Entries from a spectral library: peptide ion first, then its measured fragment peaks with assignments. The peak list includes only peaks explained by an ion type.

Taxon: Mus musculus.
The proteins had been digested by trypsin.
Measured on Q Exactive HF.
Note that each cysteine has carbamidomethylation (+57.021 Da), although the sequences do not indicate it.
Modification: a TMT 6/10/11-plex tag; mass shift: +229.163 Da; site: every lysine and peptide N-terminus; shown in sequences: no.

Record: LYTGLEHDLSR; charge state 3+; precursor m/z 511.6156
(102.06 18%) = Imm-E
(110.07 100%) = Imm-H
(112.09 6%) = Imm-R-NH3
(136.08 79%) = Imm-Y
(158.09 13%) = y1-NH3
(175.12 38%) = y1
(201.12 9%) = int LS
(230.17 59%) = tag ion
(245.12 14%) = y2-NH3
(249.10 10%) = int EH-H2O
(253.09 20%) = int HD
(262.15 10%) = y2
(267.11 6%) = int EH
(314.16 22%) = y5^2+
(315.26 17%) = a1
(343.25 42%) = b1
(364.13 12%) = int EHD-H2O
(375.24 52%) = y3
(382.14 7%) = int EHD
(478.32 8%) = a2
(490.26 50%) = y4
(506.32 34%) = b2
(579.37 5%) = a3
(589.36 10%) = b3-H2O
(607.37 24%) = b3
(627.32 30%) = y5
(636.39 5%) = a4
(646.38 10%) = b4-H2O
(664.39 73%) = b4
(738.36 9%) = y6-H2O
(749.48 17%) = a5
(756.37 11%) = y6
(777.47 16%) = b5
(906.51 9%) = b6
Match probability: 99%

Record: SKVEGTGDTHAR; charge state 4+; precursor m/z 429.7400
(102.06 13%) = Imm-E
(110.07 100%) = Imm-H
(112.09 12%) = Imm-R-NH3
(157.11 5%) = y1-H2O
(158.09 20%) = y1-NH3
(175.12 66%) = y1
(192.11 64%) = y3^2+
(209.10 13%) = int HA
(211.12 8%) = int TH-CO
(229.13 9%) = y2-NH3
(230.17 60%) = tag ion
(233.63 5%) = y4-H2O^2+
(239.11 16%) = int TH
(242.64 20%) = y4^2+
(246.16 89%) = y2
(317.20 9%) = b1
(337.73 42%) = b2^2+
(366.19 10%) = y3-NH3
(383.22 45%) = y3
(387.27 41%) = b3^2+
(451.79 56%) = b4^2+
(457.33 7%) = int KV
(480.30 38%) = b5^2+
(484.26 30%) = y4
(521.82 9%) = b6-H2O^2+
(530.83 11%) = b6^2+
(559.34 7%) = b7^2+
(599.29 11%) = y5
(616.85 36%) = b8^2+
(656.31 11%) = y6
(814.38 6%) = y8
Match probability: 90%

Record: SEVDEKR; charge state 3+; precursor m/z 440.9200
(102.06 14%) = Imm-E
(112.09 14%) = Imm-R-NH3
(158.09 19%) = y1-NH3
(175.12 55%) = y1
(230.17 100%) = tag ion
(266.69 24%) = y2^2+
(317.20 11%) = b1
(331.21 26%) = y3^2+
(418.25 11%) = a2
(438.26 7%) = y5^2+
(446.24 30%) = b2
(545.31 9%) = b3
(660.34 29%) = b4
(789.39 7%) = b5
Match probability: 90%

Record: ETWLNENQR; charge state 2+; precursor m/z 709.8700
(101.07 7%) = Imm-Q
(102.06 8%) = Imm-E
(112.09 9%) = Imm-R-NH3
(158.09 10%) = y1-NH3
(159.09 8%) = Imm-W
(175.12 35%) = y1
(226.08 7%) = int NE-H2O
(230.17 100%) = tag ion
(243.11 5%) = int NQ
(244.09 7%) = int NE
(286.15 8%) = y2-NH3
(288.13 7%) = int TW
(303.18 6%) = y2
(331.22 19%) = a1
(359.21 29%) = b1
(400.19 10%) = y3-NH3
(417.22 18%) = y3
(432.27 7%) = a2
(460.26 30%) = b2
(546.26 5%) = y4
(618.35 15%) = a3
(628.33 6%) = b3-H2O
(643.28 6%) = y5-NH3
(646.34 38%) = b3
(660.31 7%) = y5
(731.43 5%) = a4
(759.42 22%) = b4
(873.47 16%) = b5
(959.47 10%) = y7
(1002.51 9%) = b6
(1060.52 17%) = y8
Match probability: 99%

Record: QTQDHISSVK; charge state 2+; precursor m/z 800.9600
(110.07 16%) = Imm-H
(223.16 5%) = int HI-CO
(225.10 3%) = int DH-CO
(230.17 98%) = tag ion
(251.15 5%) = int HI
(253.09 4%) = int DH
(330.23 23%) = a1
(358.23 37%) = b1
(376.28 55%) = y1
(420.22 7%) = b5^2+
(431.28 7%) = a2
(459.28 18%) = b2
(475.35 20%) = y2
(482.20 7%) = int TQDH
(559.34 6%) = a3
(562.38 19%) = y3
(587.34 15%) = b3
(649.41 73%) = y4
(684.35 4%) = b4-H2O
(685.34 6%) = b4-NH3
(702.36 100%) = b4
(762.49 25%) = y5
(791.96 6%) = parent-H2O^2+
(811.43 17%) = a5
(822.40 4%) = b5-NH3
(839.42 51%) = b5
(899.55 34%) = y6
(924.51 9%) = a6
(952.51 18%) = b6
(1014.58 8%) = y7
(1039.54 8%) = b7
(1108.56 8%) = b8-H2O
(1126.58 5%) = b8
(1225.65 5%) = b9
(1243.69 7%) = y9
Match probability: 99%

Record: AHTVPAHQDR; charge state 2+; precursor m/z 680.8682
(110.07 87%) = Imm-H
(112.09 12%) = Imm-R-NH3
(158.09 13%) = y1-NH3
(175.12 72%) = y1
(230.17 100%) = tag ion
(239.11 8%) = int HT
(266.13 16%) = int HQ
(273.21 35%) = a1
(290.15 5%) = y2
(301.21 46%) = b1
(306.16 16%) = int PAH
(359.21 5%) = b5-H2O^2+
(381.15 11%) = int HQD
(401.18 5%) = y3-NH3
(410.27 18%) = a2
(434.21 5%) = int PAHQ
(438.27 31%) = b2
(511.32 9%) = a3
(521.30 12%) = b3-H2O
(538.24 11%) = y4-NH3
(539.32 32%) = b3
(549.24 22%) = int PAHQD
(555.26 4%) = y4
(610.39 9%) = a4
(620.37 16%) = b4-H2O
(626.30 5%) = y5
(638.38 31%) = b4
(706.33 16%) = y6-NH3
(723.35 51%) = y6
(806.47 13%) = b6
(822.42 15%) = y7
(923.47 27%) = y8
(1060.53 13%) = y9
Match probability: 99%